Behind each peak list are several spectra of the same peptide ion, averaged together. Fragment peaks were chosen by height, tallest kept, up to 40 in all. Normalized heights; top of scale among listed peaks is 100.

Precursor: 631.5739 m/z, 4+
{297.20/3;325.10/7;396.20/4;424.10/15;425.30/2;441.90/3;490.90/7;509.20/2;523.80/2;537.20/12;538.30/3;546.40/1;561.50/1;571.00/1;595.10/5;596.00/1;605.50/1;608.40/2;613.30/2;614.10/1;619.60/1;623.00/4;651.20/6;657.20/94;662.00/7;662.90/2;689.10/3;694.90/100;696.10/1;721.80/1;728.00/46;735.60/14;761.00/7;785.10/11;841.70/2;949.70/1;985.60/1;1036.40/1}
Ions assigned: y(11)^2 = 613.30 | y(12)^2 +P = 662.00 | y(13)^2 +F = 735.60 | y(13)^3 = 490.90 | y(14)^2 +V = 785.10 | y(16)^3 +TL = 595.10 | y(18)^3 +AD = 657.20 | y(19)^3 +I = 694.90 | y(20)^3 +V = 728.00 | y(21)^3 +V = 761.00 | b(3)-H2O = 325.10 | b(4)-H2O = 424.10 | b(5)-H2O = 537.20 | b(6)-H2O = 608.40
Sequence: ENVVIADTLVFPSHQGGANHVYR (0.99)
Modified residues: none
Chemical formula: C112H171N33O34
Theoretical neutral mass: 2522.2666 Da
Explained intensity: 87%
Species: Schizosaccharomyces pombe
Residues whose order the peaks leave open: E1-N2, A6-D7, T8-L9, S13-R23

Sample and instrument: Sample species: Schizosaccharomyces pombe. Spectra were acquired by CID fragmentation. MS2 resolution: low (0.5 m/z tolerance).